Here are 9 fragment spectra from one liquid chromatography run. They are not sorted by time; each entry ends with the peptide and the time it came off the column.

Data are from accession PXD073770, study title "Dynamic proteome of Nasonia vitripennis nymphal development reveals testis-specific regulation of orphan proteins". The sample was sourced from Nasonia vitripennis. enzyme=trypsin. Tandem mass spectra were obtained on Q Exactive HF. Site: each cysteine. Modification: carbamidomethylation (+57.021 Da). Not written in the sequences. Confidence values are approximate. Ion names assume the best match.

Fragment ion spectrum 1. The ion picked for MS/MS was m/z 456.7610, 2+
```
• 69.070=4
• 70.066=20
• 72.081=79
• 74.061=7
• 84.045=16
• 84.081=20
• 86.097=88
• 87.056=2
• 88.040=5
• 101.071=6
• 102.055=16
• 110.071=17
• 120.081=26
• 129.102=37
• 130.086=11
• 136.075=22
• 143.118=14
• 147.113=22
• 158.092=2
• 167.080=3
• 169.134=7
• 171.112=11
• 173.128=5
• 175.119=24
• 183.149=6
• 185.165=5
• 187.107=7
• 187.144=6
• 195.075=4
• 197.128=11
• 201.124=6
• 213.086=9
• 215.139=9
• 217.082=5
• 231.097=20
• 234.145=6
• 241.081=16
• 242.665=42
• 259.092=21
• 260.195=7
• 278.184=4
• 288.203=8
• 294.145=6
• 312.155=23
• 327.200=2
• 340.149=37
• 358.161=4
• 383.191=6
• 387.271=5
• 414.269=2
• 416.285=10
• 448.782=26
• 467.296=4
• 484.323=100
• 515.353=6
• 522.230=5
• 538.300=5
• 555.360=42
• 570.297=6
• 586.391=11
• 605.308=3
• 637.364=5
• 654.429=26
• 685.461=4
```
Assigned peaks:
175.119  y1+ +R
288.203  y2+ +L
387.271  y3+ +V
484.323  y4+ +P
242.665  y4++
555.360  y5+ +A
278.184  y5++
654.429  y6+ +V
259.092  b2+ +EE
358.161  b3+ +V
158.092  y1-NH3+
467.296  y4-NH3+
241.081  b2-H2O+
340.149  b3-H2O+
102.055  a1+
231.097  a2+
143.118  int. VA-CO
169.134  int. PV-CO
171.112  int. VA
197.128  int. PV
70.066  Imm-P
72.081  Imm-V
84.045  Imm-E-H2O
86.097  Imm-L/I
Proposed sequence: EEVAPVLR
Estimated confidence: 99%
Retention time: 36.5 min

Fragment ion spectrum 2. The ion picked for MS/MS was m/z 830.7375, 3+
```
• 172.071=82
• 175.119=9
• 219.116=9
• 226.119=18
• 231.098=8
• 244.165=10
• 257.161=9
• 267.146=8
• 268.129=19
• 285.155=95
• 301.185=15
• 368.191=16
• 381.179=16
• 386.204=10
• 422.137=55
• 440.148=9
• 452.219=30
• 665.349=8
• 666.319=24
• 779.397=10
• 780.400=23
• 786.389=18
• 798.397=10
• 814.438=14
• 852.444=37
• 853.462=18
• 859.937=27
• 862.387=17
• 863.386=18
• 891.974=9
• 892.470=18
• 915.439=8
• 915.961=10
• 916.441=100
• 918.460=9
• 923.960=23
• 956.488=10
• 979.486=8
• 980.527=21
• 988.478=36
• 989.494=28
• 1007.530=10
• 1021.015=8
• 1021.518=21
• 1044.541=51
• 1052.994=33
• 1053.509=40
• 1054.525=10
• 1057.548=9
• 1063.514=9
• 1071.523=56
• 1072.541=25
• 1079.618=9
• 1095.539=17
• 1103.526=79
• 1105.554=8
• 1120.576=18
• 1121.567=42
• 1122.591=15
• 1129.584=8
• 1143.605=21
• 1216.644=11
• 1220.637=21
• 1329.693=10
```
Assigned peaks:
244.165  y2+ +PK
301.185  y3+ +G
916.441  y8+
1044.541  y9+ +K
1143.605  y10+ +V
1329.693  y11+ +W
665.349  y11++
786.389  y13++ +NQ
859.937  y14++ +F
923.960  y15++ +Q
988.478  y16++ +E
1052.994  y17++ +E
1103.526  y18++ +T
172.071  b2+ +NG
285.155  b3+ +L
386.204  b4+ +T
852.444  y8-CH4SO+
915.439  y15-NH3++
979.486  y16-H2O++
1071.523  y18-CH4SO++
267.146  b3-H2O+
268.129  b3-NH3+
368.191  b4-H2O+
257.161  a3+
231.098  int. TE
Proposed sequence: NGLTEEQFNQWVKPEEM(+15.99)LGPK
Estimated confidence: 99%
Probably co-isolated: EYM(+15.99)VNNLIDVASM(+15.99)K (2+, m/z 829.89): y3+ 381.179, b3+ 440.148, y4+ 452.219, y7+ 779.397
Retention time: 69.1 min

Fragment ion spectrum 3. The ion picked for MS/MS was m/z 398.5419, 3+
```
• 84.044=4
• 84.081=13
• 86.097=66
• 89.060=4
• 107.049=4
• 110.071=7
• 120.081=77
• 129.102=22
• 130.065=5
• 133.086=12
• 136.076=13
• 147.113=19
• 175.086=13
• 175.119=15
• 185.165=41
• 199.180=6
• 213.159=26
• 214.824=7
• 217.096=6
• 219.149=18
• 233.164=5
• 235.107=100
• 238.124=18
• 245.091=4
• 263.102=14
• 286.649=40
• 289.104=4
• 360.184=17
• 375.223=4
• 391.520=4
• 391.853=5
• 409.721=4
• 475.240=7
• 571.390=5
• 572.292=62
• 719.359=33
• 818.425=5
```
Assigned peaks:
175.119  y1+ +R
475.240  y3+ +HY
238.124  y3++
572.292  y4+ +P
286.649  y4++
719.359  y5+ +F
360.184  y5++
818.425  y6+ +V
409.721  y6++
263.102  b2+ +DF
245.091  b2-H2O+
235.107  a2+
185.165  int. LV-CO
213.159  int. LV
86.097  Imm-L/I
110.071  Imm-H
120.081  Imm-F
136.076  Imm-Y
Proposed sequence: DFLVFPHYR
Estimated confidence: 99%
Retention time: 69.9 min

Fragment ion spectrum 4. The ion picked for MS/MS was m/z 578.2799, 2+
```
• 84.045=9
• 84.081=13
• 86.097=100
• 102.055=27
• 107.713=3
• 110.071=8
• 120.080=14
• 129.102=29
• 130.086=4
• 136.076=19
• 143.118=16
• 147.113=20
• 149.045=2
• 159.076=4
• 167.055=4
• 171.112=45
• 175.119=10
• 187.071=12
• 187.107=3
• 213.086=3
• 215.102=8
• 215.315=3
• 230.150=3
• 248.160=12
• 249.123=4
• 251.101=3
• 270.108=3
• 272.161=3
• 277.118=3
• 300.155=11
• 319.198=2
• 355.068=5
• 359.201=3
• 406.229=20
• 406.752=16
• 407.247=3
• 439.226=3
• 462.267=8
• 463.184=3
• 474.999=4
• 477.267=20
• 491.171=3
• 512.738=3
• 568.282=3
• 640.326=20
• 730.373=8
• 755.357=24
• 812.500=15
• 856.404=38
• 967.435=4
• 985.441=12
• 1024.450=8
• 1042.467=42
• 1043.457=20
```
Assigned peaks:
147.113  y1+ +K
248.160  y2+ +T
319.198  y3+ +A
406.229  y4+ +S
477.267  y5+ +A
640.326  y6+ +Y
755.357  y7+ +D
856.404  y8+ +T
985.441  y9+ +E
1042.467  y10+ +G
171.112  b2+ +LG
300.155  b3+ +E
129.102  y1-H2O+
130.086  y1-NH3+
230.150  y2-H2O+
967.435  y9-H2O+
1024.450  y10-H2O+
143.118  a2+
272.161  a3+
159.076  int. AS
187.071  int. GE
84.045  Imm-E-H2O
84.081  Imm-K-NH3
86.097  Imm-L/I
102.055  Imm-E
136.076  Imm-Y
Proposed sequence: LGETDYASATK
Estimated confidence: 99%
Retention time: 27.0 min

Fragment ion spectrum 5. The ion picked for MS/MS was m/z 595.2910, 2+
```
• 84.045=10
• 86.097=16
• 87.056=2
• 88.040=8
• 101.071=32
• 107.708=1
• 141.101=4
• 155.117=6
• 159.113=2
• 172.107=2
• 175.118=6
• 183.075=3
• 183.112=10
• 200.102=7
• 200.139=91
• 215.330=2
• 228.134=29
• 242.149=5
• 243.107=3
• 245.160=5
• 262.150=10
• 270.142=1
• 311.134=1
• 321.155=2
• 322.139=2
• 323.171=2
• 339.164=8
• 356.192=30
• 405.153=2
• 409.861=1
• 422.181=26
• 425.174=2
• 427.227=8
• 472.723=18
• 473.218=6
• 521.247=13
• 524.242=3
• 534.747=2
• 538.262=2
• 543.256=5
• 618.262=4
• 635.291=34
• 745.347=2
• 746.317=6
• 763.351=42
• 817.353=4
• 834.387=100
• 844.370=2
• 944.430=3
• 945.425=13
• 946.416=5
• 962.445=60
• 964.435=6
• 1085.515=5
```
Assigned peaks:
175.118  y1+ +R
262.150  y2+ +S
422.181  y3+ +C
521.247  y4+ +V
635.291  y5+ +N
763.351  y6+ +Q
834.387  y7+ +A
962.445  y8+ +Q
538.262  y9++ +L
228.134  b2+ +NL
356.192  b3+ +Q
427.227  b4+ +A
405.153  y3-NH3+
618.262  y5-NH3+
745.347  y6-H2O+
746.317  y6-NH3+
817.353  y7-NH3+
944.430  y8-H2O+
945.425  y8-NH3+
472.723  y8-H2O++
473.218  y8-NH3++
339.164  b3-NH3+
87.056  a1+
200.139  a2+
172.107  int. QA-CO
200.102  int. QA
242.149  int. LQ
243.107  int. QN
84.045  Imm-Q-NH3
86.097  Imm-L/I
101.071  Imm-Q
Proposed sequence: NLQAQNVCSR
Estimated confidence: 99%
Retention time: 19.4 min

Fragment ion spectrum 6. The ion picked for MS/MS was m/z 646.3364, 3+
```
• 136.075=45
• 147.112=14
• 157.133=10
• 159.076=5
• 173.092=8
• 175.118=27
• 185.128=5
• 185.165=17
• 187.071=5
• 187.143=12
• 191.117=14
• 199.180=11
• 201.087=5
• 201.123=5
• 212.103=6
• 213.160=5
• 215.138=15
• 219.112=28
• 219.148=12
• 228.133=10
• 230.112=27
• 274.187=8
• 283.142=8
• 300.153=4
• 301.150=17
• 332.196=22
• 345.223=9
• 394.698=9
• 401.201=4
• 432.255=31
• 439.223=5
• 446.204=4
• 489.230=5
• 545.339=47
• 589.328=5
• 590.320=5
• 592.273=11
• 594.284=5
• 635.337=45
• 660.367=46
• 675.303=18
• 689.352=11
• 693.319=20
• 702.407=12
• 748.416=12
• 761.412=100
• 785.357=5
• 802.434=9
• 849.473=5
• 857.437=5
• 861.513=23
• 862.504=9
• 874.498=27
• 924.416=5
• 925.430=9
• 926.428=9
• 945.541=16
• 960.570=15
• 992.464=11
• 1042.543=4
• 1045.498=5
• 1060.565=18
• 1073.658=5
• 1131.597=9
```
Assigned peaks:
175.118  y1+ +R
274.187  y2+ +V
345.223  y3+ +A
432.255  y4+ +S
545.339  y5+ +L
660.367  y6+ +D
761.412  y7+ +T
874.498  y8+ +L
945.541  y9+ +A
1060.565  y10+ +D
1131.597  y11+ +A
230.112  b2+ +TQ
301.150  b3+ +A
592.273  b5+ +YQ
693.319  b6+ +T
992.464  b9+ +LAD
1042.543  y10-H2O+
212.103  b2-H2O+
283.142  b3-H2O+
446.204  b4-H2O+
675.303  b6-H2O+
1045.498  b10-H2O+
157.133  int. LA-CO
159.076  int. SA
185.128  int. LA
187.071  int. AD
187.143  int. TL-CO
201.123  int. LS
215.138  int. TL
300.153  int. LAD
401.201  int. TLAD
136.075  Imm-Y
Proposed sequence: TQAYQTLADALTDLSAVR
Estimated confidence: 99%
Retention time: 85.8 min

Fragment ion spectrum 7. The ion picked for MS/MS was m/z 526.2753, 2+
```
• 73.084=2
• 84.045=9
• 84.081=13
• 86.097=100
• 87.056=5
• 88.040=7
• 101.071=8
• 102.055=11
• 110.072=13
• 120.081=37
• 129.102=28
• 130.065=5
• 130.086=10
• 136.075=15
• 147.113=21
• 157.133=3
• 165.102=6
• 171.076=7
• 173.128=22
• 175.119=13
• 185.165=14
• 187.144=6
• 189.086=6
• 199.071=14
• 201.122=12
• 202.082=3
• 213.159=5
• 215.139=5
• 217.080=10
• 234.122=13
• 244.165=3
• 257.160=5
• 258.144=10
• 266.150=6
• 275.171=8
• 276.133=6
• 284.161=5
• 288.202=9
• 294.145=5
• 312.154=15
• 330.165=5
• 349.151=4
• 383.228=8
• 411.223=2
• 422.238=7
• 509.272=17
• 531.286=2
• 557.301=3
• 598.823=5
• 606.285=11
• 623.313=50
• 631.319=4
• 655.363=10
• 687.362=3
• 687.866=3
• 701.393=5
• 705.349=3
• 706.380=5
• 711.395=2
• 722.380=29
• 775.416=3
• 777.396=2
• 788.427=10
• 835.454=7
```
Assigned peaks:
147.113  y1+ +K
275.171  y2+ +Q
422.238  y3+ +F
509.272  y4+ +S
623.313  y5+ +N
722.380  y6+ +V
217.080  b2+ +ES
330.165  b3+ +L
129.102  y1-H2O+
130.086  y1-NH3+
257.160  y2-H2O+
258.144  y2-NH3+
606.285  y5-NH3+
705.349  y6-NH3+
199.071  b2-H2O+
312.154  b3-H2O+
411.223  b4-H2O+
102.055  a1+
189.086  a2+
173.128  int. SL-CO
185.165  int. LV-CO
201.122  int. SL
202.082  int. NS
213.159  int. LV
276.133  int. FQ
349.151  int. NSF
84.045  Imm-E-H2O
84.081  Imm-K-NH3
86.097  Imm-L/I
87.056  Imm-N
101.071  Imm-Q
120.081  Imm-F
Proposed sequence: ESLVNSFQK
Estimated confidence: 99%
Retention time: 40.9 min

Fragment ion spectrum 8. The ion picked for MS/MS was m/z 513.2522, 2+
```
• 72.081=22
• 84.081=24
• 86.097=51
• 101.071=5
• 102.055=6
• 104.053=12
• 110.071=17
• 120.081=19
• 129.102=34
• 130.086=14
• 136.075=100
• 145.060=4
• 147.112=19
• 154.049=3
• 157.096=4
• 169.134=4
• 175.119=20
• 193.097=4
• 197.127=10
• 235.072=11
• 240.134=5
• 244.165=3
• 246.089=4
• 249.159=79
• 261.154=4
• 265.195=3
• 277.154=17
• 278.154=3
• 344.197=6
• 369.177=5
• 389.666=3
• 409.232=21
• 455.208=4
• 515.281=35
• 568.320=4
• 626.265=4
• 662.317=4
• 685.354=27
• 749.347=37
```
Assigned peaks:
147.112  y1+ +K
515.281  y5+
662.317  y6+ +M(+15.99)
749.347  y7+ +S
277.154  b2+ +YL
129.102  y1-H2O+
130.086  y1-NH3+
685.354  y7-CH4SO+
249.159  a2+
235.072  int. SM(+15.99)
240.134  int. PAA
369.177  int. PAAE
84.081  Imm-K-NH3
86.097  Imm-L/I
102.055  Imm-E
104.053  Imm-M
136.075  Imm-Y
Proposed sequence: YLSM(+15.99)PAAEK
Estimated confidence: 99%
Retention time: 20.3 min

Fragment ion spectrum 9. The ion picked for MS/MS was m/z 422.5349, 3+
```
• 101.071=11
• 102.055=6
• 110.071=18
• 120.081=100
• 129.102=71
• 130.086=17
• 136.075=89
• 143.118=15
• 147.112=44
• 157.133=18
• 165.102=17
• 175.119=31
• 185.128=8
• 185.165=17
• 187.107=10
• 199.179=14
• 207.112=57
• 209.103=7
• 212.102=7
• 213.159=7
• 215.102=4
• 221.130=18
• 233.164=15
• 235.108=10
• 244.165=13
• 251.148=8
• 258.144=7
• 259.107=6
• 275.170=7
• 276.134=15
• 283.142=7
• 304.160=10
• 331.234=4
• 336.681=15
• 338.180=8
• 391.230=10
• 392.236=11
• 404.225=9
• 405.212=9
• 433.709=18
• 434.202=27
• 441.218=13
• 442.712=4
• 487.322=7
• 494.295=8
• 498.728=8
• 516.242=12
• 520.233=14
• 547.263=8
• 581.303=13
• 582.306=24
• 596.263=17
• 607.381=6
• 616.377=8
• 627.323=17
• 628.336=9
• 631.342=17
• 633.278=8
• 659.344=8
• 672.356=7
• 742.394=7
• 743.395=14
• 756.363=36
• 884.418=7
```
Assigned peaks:
175.119  y1+ +R
304.160  y2+ +E
441.218  y3+ +H
627.323  y5+ +SV
756.363  y6+ +E
884.418  y7+ +Q
442.712  y7++
516.242  y8++ +F
235.108  b2+ +AY
433.709  y7-H2O++
434.202  y7-NH3++
207.112  a2+
187.107  int. SV
276.134  int. FQ
101.071  Imm-Q
102.055  Imm-E
110.071  Imm-H
120.081  Imm-F
136.075  Imm-Y
Proposed sequence: AYFQESVHER
Estimated confidence: 99%
Retention time: 25.6 min